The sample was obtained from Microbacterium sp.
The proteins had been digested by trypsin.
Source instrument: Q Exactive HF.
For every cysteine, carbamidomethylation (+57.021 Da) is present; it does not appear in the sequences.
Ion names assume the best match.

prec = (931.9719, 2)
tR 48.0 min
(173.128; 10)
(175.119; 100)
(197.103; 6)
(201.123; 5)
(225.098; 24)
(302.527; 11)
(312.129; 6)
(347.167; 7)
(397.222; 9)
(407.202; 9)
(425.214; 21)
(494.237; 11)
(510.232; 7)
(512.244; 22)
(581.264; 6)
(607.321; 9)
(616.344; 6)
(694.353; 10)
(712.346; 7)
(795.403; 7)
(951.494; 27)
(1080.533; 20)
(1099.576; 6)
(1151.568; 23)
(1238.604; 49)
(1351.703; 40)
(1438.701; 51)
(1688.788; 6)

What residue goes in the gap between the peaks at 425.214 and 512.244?
Observed difference: 87.030. Matching residue: serine (S). Residue mass: 87.032.

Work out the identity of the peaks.
173.128 a2+, 175.119 y1+, 197.103 SH-CO internal, 201.123 b2+, 225.098 SH internal, 312.129 SHS internal, 347.167 y3+, 397.222 a4+, 407.202 b4-H2O+, 425.214 b4+, 494.237 b5-H2O+, 510.232 y4+, 512.244 b5+, 581.264 y5+, 607.321 b6-H2O+, 694.353 y6+, 795.403 y7+, 951.494 y9+, 1080.533 y10+, 1151.568 y11+, 1238.604 y12+, 1351.703 y13+, 1438.701 y14+, 1688.788 b17+

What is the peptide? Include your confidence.
TVSHSLSAEGVTLAYGDR
Posterior probability: 0.90

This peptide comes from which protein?
ABC transporter ATP-binding protein (NMQ05_01610, A0ACD4B6V6, Microbacterium maritypicum), residues 2 to 19 (other genes whose proteins hold it: 1).

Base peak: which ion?
m/z 175.119 is assigned as y1+, that is, the last residue (R), charge 1+.

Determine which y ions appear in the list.
y1, y3, y4, y5, y6, y7, y9, y10, y11, y12, y13 and y14.

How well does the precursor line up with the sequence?
Since the calculated m/z is 931.9658, the error works out to +6.6 ppm.